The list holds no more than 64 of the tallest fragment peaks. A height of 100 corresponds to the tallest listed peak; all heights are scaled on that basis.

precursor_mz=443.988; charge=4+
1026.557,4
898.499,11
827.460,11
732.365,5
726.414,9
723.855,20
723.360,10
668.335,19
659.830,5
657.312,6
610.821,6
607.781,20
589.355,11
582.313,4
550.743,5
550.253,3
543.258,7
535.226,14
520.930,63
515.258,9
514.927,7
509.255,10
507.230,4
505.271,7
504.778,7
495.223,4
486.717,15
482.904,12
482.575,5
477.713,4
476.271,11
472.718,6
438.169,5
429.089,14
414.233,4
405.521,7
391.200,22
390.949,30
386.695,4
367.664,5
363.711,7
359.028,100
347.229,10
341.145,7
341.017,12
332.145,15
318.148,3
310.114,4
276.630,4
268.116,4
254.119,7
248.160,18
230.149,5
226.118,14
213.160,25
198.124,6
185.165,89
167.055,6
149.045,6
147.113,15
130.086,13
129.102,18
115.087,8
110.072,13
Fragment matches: 147.113 is y1+ | 248.160 is y2+ | 347.229 is y3+ | 476.271 is y4+ | 589.355 is y5+ | 726.414 is y6+ | 363.711 is y6++ | 827.460 is y7+ | 414.233 is y7++ | 898.499 is y8+ | 1026.557 is y9+ | 582.313 is y10++ | 610.821 is y11++ | 668.335 is y12++ | 732.365 is y13++ | 520.930 is y14+++ | 390.949 is y14++++ | 213.160 is b2+ | 129.102 is y1-H2O+ | 130.086 is y1-NH3+ | 230.149 is y2-H2O+ | 504.778 is y9-H2O++ | 505.271 is y9-NH3++ | 723.360 is y13-H2O++ | 723.855 is y13-NH3++ | 515.258 is b10-H2O++ | 185.165 is a2+ | 198.124 is int PQ-CO | 226.118 is int PQ | 310.114 is int N[Deamidated]GH | 341.145 is int PQN[Deamidated] | 438.169 is int QN[Deamidated]GH | 535.226 is int PQN[Deamidated]GH | 110.072 is immonium H | 391.200 is y14++++ isotope
Rank 1: LVPQN[Deamidated]GHQATHLEVTK
Reliability: very high
Share of listed intensity explained: 63%
From protein: Dipeptidase 3 (DPEP3, Q9H4B8)
Protein positions: 438-453
Species: Homo sapiens

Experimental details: Sampled organism(s): Homo sapiens. Acquired with HCD fragmentation.